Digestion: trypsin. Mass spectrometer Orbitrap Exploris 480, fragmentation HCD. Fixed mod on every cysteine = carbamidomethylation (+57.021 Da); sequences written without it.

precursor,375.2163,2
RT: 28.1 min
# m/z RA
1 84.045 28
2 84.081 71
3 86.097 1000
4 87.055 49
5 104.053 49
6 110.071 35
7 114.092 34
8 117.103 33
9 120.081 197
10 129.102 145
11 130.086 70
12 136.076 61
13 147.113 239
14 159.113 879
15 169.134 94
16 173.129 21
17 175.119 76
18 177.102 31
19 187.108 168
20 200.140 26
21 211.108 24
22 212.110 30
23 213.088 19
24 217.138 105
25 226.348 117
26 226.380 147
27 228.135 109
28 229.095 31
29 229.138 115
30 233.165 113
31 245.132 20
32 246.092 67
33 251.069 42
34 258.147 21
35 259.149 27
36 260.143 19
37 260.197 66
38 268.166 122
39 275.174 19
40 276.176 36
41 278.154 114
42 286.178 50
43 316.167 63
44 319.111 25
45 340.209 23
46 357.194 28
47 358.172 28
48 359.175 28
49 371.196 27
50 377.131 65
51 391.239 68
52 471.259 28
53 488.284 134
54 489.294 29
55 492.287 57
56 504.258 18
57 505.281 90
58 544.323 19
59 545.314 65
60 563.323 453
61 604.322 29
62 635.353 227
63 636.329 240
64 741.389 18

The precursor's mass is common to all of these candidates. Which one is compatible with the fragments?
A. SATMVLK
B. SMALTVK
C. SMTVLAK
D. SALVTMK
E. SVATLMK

Answer: E (SVATLMK).

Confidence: 98%
Peak annotations:
| m/z | ion |
|---|---|
| 84.081 | immonium K-NH3 |
| 86.097 | immonium L/I |
| 104.053 | immonium M |
| 129.102 | y1-H2O |
| 130.086 | y1-NH3 |
| 147.113 | y1 |
| 159.113 | a2 |
| 187.108 | b2 |
| 217.138 | int. LM-CO |
| 245.132 | int. LM |
| 258.147 | b3 |
| 260.143 | y2-H2O |
| 268.166 | int. ATL-H2O |
| 278.154 | y2 |
| 286.178 | int. ATL |
| 391.239 | y3 |
| 492.287 | y4 |
| 545.314 | y5-H2O |
| 563.323 | y5 |